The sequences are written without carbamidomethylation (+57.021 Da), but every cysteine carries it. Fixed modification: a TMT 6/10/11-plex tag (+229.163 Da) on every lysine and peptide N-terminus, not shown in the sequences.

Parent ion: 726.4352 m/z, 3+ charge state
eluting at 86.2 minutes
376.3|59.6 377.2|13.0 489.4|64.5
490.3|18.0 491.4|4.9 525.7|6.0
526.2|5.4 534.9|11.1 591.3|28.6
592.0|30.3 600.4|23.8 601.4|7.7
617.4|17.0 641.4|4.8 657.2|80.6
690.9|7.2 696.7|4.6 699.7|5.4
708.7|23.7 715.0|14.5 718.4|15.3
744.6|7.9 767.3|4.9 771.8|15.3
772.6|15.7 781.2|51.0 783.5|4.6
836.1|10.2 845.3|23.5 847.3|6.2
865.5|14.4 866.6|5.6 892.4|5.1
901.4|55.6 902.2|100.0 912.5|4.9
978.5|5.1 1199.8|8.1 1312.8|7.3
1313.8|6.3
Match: NLLNVESSLLFTQIK (confidence 99%)
Mods: only the fixed ones
Chemical formula: C94[13C]8H171N21[15N]2O28
Calculated monoisotopic mass: 2176.2873 Da
Intensity explained: 68%
Bond coverage: 8 of 14
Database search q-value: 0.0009
Protein: Centromere protein C (Cenpc, P49452)
Location: 891-905
Neutral mass: 2176.284 Da
Assignments:
m/z 376.3: y1
m/z 377.2: y1 isotope
m/z 489.4: y2
m/z 490.3: y2 isotope
m/z 534.9: b8-H2O^2
m/z 591.3: b9-H2O^2
m/z 600.4: b9^2 or y3-NH3
m/z 617.4: y3
m/z 657.2: b10^2
m/z 718.4: y4
m/z 771.8: b12-H2O^2
m/z 781.2: b12^2
m/z 783.5: b5
m/z 836.1: b13-H2O^2
m/z 845.3: b13^2
m/z 865.5: y5
m/z 866.6: y5 isotope
m/z 901.4: b14^2
m/z 912.5: b6
m/z 978.5: y6
m/z 1199.8: b9
m/z 1312.8: b10
m/z 1313.8: b10 isotope

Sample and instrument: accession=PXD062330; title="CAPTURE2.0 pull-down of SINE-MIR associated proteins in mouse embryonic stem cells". Organism: Mus musculus. The sample: strain: embryonic stem cells; material: cells; extract: CAPTURE2.0 biotin pull-down (biotinylated dCas9 with MIR-targeting sgRNAs). Proteins were digested with trypsin. Instrument: Orbitrap Eclipse; fragmentation: CID. Low-resolution MS/MS; allow 0.5 m/z on fragment masses.